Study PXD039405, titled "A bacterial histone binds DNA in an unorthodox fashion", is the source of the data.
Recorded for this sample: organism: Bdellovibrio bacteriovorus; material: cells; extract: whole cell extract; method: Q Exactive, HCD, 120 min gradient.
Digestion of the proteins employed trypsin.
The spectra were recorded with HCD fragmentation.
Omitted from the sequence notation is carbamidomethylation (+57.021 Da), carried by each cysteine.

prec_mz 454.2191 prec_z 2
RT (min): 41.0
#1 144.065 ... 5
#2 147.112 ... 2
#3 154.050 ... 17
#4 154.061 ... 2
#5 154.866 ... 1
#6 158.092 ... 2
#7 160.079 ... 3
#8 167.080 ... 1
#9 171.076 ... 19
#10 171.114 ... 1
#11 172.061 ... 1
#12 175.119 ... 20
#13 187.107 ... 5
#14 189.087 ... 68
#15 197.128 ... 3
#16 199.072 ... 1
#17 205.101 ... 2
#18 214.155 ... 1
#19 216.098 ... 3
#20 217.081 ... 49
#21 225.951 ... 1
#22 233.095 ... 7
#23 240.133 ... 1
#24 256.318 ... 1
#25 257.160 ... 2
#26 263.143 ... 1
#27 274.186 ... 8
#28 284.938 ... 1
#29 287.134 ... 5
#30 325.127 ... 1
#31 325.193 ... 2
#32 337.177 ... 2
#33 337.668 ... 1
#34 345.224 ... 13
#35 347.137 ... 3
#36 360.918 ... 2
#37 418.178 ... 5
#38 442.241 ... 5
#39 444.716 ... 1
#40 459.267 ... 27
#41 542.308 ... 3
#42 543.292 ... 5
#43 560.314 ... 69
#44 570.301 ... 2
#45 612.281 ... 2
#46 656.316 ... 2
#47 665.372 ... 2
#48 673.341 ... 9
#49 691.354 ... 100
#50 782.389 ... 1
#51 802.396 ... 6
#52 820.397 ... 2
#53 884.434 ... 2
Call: SEMTNAVR [0.99]
Modified residues: none | Elemental formula: C35H62N12O14S | Precursor mass error: +0.8 ppm | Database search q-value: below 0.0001 | Neutral mass: 906.424 Da | Residues the ladder does not order: none
Fragment matches: 691.354: y6, 560.314: y5, 189.087: a2, 217.081: b2, 459.267: y4, 175.119: y1, 345.224: y3, 673.341: y6-H2O, 274.186: y2, 233.095: MT internal, 442.241: y4-NH3, 287.134: TNA internal, 543.292: y5-NH3, 418.178: MTNA internal, 216.098: TN internal, 347.137: MTN internal, 542.308: y5-H2O, 158.092: y1-NH3, 205.101: MT-CO internal, 257.160: y2-NH3, 820.397: y7, 337.177: y6-H2O++, 337.668: y6-NH3++, 171.114: AV internal, 199.072: b2-H2O